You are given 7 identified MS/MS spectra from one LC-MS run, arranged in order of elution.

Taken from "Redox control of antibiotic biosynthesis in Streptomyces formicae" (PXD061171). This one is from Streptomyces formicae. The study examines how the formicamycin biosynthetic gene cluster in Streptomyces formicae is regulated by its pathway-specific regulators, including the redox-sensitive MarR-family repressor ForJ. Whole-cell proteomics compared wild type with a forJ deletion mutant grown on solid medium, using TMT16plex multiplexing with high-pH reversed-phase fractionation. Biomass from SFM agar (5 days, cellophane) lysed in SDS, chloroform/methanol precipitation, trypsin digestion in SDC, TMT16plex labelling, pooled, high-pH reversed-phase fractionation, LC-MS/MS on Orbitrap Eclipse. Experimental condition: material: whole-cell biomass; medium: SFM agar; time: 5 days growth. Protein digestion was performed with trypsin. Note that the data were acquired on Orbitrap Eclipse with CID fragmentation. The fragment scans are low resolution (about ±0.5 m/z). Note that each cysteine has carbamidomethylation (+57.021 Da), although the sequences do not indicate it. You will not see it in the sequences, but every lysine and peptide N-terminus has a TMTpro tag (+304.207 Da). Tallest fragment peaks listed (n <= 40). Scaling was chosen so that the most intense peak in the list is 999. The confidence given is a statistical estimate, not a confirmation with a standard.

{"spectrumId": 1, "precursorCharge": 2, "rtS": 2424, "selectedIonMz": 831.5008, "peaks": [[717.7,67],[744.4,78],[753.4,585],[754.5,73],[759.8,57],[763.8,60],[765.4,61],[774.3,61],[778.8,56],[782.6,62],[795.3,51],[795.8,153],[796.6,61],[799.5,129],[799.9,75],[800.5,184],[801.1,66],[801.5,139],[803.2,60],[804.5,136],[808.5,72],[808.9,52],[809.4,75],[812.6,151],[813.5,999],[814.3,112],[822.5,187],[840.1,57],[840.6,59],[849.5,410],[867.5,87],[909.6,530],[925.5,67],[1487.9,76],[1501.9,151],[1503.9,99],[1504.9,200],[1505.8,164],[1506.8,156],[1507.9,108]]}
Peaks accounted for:
y7	753.4
y9	925.5
b3	909.6
b9	1487.9
prec-H2O++	822.5
y7 iso1	754.5
Candidate sequences:
- KGDHITGAVR	probable
Organism: Streptomyces formicae

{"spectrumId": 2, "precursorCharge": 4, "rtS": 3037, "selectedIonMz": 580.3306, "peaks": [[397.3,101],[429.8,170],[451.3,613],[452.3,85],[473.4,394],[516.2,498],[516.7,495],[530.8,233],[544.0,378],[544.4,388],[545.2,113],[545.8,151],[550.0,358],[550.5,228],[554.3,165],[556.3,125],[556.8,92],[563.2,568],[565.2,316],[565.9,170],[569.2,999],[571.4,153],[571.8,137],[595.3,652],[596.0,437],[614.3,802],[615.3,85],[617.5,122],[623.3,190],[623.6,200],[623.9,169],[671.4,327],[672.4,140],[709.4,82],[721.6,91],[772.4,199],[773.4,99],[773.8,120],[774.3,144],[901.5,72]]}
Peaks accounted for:
y1	451.3
y2	614.3
y3	671.4
y4	772.4
y5	901.5
y6++	516.7
y7++	565.2
b4++	530.8
b5++	595.3
b6+++	429.8
b7+++	473.4
b8++	774.3
b9+++	550.0
b10+++	569.2
b11+++	623.6
b7++ or a1	709.4
y1 iso1	452.3
y2 iso1	615.3
y3 iso1	672.4
y4 iso1	773.4
Candidate sequences:
- KSVHEPMETGYK	confident
Organism: Streptomyces formicae

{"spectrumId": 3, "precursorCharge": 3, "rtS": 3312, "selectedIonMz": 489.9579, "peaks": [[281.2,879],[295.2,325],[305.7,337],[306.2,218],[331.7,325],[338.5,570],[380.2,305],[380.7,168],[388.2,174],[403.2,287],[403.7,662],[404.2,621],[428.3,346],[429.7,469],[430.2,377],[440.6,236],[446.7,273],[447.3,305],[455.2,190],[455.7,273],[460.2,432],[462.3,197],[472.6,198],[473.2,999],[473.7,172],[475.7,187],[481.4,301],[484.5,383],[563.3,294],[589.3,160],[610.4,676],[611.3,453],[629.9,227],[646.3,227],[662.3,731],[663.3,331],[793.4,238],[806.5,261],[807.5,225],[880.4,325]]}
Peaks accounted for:
y6	610.4
y6++	305.7
y8	806.5
y8++	403.7
b3	563.3
b4	662.3
b6++	429.7
b4 iso1	663.3
Candidate sequences:
- GSNVPVPAPAVR	probable
Organism: Streptomyces formicae

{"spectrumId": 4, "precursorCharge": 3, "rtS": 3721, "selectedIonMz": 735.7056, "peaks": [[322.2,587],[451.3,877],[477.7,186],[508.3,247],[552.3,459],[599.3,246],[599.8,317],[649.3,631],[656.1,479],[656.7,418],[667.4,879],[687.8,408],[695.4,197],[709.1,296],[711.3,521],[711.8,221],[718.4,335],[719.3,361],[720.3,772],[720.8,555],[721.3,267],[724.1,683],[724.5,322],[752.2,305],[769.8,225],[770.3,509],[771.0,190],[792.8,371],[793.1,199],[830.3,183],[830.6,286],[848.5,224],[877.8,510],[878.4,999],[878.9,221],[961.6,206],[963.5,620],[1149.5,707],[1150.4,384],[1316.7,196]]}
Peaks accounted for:
y1	451.3
y2	552.3
y3	667.4
b8++	599.8
b9++	656.1
b10++	720.3
b11++	770.3
b13++	878.4
b10-H2O++	711.3
Candidate sequences:
- TCVCGAEDLEVDTK	probable
Organism: Streptomyces formicae

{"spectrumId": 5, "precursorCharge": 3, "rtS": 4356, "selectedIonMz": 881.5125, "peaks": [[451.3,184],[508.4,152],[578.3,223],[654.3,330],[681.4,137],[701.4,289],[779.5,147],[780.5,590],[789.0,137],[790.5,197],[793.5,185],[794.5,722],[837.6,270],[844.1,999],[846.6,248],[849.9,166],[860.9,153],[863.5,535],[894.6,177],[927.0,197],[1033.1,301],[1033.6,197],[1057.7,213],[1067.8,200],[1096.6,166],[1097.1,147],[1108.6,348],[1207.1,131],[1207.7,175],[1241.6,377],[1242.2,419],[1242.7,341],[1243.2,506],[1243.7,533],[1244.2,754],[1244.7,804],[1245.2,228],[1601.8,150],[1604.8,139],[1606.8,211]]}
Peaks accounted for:
y1	451.3
y4	780.5
y5	837.6
y6	894.6
y7	1057.7
y9++	789.0
y11++	927.0
y13++	1033.1
b3	578.3
b5	790.5
b9++	793.5
b15++	1096.6
Candidate sequences:
- TGDIVLYSKYGGTEVK	confident
Organism: Streptomyces formicae

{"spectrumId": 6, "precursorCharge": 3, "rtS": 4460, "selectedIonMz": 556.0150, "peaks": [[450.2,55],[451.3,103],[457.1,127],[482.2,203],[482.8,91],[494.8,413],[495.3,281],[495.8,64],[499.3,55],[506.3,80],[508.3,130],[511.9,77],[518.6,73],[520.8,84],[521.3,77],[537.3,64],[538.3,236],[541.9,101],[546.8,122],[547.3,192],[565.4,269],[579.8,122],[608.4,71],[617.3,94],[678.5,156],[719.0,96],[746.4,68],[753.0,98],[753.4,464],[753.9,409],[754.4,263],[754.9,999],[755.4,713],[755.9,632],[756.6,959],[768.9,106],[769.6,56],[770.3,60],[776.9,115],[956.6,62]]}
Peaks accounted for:
y1	451.3
y2	508.3
y3	565.4
y4	678.5
b3	746.4
b5++	494.8
b7++	579.8
b8++	608.4
y3-H2O	547.3
Candidate sequences:
- RVWLELGGK	probable
Organism: Streptomyces formicae

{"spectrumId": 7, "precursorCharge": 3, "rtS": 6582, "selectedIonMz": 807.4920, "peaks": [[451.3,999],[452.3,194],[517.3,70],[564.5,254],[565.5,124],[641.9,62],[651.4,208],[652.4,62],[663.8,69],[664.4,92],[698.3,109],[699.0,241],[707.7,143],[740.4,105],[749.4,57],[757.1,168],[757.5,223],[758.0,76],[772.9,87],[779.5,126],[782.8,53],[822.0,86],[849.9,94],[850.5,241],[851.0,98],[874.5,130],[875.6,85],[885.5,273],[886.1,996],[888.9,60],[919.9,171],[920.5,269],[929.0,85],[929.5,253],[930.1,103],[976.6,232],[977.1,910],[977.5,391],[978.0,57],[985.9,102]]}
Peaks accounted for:
y1	451.3
y2	564.5
y5	779.5
b2	517.3
b3	664.4
b5	874.5
b10++	707.7
b11++	757.1
b13++	850.5
b14++	885.5
b15++	929.0
b16++	985.9
b9-H2O++	641.9
b16-H2O++	977.1
y3 or b9++	651.4
y1 iso1	452.3
y2 iso1	565.5
b5 iso1	875.6
Candidate sequences:
- LVFPIPELSIVEGASLK	probable
Organism: Streptomyces formicae